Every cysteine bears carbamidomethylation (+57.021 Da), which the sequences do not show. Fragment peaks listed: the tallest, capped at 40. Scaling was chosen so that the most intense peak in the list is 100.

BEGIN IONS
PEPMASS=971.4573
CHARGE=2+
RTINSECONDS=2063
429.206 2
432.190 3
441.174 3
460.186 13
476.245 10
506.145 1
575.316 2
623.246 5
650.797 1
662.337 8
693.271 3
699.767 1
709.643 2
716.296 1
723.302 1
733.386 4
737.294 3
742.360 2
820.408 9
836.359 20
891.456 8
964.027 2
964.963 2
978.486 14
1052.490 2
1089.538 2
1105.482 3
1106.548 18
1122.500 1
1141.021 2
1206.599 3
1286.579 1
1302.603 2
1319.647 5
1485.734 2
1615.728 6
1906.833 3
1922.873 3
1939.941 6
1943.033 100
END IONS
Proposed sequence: [-17.0265]-QNAYYNVQSASASVTEAR (prob. 99%)
Elemental formula: C82H124N24O31 | Mass error: +7.0 ppm | Cleavages seen: 11 of 17 | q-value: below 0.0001 | Observed mass: 1940.900 Da | Order not shown by the fragments: Q1-Y4, T15-R18
Marked peaks: 476.25 -> y4 | 575.32 -> y5 | 662.34 -> y6 | 733.39 -> y7 | 820.41 -> y8 | 891.46 -> y9 | 978.49 -> y10 | 1106.55 -> y11 | 1319.65 -> y13 | 460.19 -> b4 | 623.25 -> b5 | 737.29 -> b6 | 836.36 -> b7 | 1122.50 -> b10 | 1089.54 -> y11-NH3 | 1302.60 -> y13-NH3 | 432.19 -> a4

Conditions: Sample source (organism): Flavobacterium johnsoniae. The protease used was trypsin. Instrument for these spectra: timsTOF Pro.